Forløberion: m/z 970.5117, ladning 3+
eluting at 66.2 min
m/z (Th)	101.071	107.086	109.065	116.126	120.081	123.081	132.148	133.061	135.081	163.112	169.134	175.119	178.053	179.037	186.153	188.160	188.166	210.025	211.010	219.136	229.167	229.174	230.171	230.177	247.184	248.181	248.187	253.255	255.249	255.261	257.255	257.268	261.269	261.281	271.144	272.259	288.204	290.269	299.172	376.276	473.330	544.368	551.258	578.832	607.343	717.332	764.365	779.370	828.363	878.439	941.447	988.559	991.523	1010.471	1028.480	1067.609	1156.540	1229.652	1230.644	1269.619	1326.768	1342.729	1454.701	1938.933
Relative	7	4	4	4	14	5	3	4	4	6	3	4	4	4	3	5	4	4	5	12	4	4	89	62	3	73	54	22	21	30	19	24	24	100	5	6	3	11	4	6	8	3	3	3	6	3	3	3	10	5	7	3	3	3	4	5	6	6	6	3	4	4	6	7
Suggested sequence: (tmt)-YC(cam)M(ox)QLSQIQGLIGSVEEQLAQLR (fairly confident)
Elemental formula: C122[13C]4H210N33[15N]O40S2
Calculated monoisotopic mass: 2908.4990 Da
Error: +4.9 ppm
Matched intensity: 20%
Cleavages seen: 10 of 22
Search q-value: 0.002
Protein match: Keratin, type I cytoskeletal 16 (KRT16, P08779)
Location: 368-390
Residues the ladder does not order: Y1-Q4, Q9-G10, G13-Q21
Peaks accounted for: imm. Q (101.071), y1 (175.119), tag ion (230.171), y2 (288.204), b4-CH4SO (764.365), b4 (828.363), b5 (941.447), b6-H2O (1010.471), b6 (1028.480), b7 (1156.540), y11 (1229.652), b8 (1269.619), y12 (1342.729), b10 (1454.701)

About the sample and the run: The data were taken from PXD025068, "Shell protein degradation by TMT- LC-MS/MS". Sample from Spondylus gaederopus. Sample conditions: material: shell powder; extract: intracrystalline proteins, acid-soluble and acid-insoluble matrix combined; treatment: artificial ageing by heating at 110 °C; tmt channels: heating times 0, 1, 2, 4, 8, 16, 24, 48, 96, 240 h plus blank. Peptides were produced with trypsin as the protease. Analysis was carried out on Q Exactive HF.